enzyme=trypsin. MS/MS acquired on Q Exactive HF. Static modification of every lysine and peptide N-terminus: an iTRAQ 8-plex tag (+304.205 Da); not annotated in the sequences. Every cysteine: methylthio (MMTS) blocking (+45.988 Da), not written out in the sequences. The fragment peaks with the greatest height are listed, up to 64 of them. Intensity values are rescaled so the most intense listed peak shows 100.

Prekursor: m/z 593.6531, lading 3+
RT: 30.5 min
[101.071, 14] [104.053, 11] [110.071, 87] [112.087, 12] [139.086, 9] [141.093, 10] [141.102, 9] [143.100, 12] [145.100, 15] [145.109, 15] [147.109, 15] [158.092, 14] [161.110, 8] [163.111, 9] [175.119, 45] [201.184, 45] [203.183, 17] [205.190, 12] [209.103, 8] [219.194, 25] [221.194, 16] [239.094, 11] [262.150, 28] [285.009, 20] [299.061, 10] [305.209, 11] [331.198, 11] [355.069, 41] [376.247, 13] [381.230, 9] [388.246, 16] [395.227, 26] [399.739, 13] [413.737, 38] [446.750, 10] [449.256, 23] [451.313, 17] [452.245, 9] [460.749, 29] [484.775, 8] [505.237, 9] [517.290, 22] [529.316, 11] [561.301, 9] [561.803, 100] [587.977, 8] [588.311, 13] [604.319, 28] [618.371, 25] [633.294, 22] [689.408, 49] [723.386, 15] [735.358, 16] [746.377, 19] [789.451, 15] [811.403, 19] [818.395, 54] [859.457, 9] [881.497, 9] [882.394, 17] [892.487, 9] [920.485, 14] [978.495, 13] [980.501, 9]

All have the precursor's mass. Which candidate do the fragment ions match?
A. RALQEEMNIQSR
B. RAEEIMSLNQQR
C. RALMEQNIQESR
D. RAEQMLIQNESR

The answer is D, RAEQMLIQNESR.

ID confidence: 99%
Fragment ions:
  101.071 immonium Q
  104.053 immonium M
  112.087 immonium R-17
  158.092 y1-17
  175.119 y1
  262.150 y2
  331.198 b3(2+)
  395.227 b4(2+)
  460.749 b5(2+)
  505.237 y4
  517.290 b6(2+)
  587.977 precursor-17(3+)
  588.311 precursor-17(3+)+i
  633.294 y5
  746.377 y6
  789.451 b4
  859.457 y7
  920.485 b5